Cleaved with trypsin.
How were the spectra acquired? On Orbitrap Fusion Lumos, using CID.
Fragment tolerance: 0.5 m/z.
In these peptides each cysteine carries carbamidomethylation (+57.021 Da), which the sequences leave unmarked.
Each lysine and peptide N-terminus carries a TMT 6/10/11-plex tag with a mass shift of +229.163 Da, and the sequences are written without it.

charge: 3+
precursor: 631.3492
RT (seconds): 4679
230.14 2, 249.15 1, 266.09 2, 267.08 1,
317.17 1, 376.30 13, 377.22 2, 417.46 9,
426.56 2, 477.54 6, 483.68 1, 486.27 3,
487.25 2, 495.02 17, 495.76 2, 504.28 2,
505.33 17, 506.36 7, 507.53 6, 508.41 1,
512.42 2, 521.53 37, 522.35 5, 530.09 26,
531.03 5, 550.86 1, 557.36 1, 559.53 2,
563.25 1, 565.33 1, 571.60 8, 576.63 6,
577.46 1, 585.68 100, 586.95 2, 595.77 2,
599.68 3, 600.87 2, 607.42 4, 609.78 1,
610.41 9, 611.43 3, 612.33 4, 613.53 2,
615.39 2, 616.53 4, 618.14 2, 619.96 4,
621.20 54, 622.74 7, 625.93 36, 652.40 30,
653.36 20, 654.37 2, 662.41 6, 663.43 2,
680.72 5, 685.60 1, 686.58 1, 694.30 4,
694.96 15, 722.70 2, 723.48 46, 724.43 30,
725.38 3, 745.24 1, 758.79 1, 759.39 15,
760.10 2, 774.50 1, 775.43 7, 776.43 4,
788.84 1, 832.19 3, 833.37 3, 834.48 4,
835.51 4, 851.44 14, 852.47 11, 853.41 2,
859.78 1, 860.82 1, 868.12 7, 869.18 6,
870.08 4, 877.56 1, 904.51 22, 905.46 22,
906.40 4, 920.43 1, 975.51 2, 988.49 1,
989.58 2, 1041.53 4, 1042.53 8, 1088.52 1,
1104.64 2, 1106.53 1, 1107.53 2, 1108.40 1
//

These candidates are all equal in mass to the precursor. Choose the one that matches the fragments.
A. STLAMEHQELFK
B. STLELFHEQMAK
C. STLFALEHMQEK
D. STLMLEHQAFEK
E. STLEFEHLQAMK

It is D, STLMLEHQAFEK.

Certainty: almost certain, 99%
Peaks accounted for: 376.30 -> y1, 505.33 -> y2, 652.40 -> y3, 723.48 -> y4, 851.44 -> y5, 495.02 -> y6 2+, 662.41 -> b4, 775.43 -> b5, 904.51 -> b6, 1041.53 -> b7, 521.53 -> b7 2+, 585.68 -> b8 2+, 621.20 -> b9 2+, 694.30 -> b10 2+, 834.48 -> y5-NH3, 377.22 -> y1 iso1, 506.36 -> y2 iso1, 663.43 -> b4 iso1, 776.43 -> b5 iso1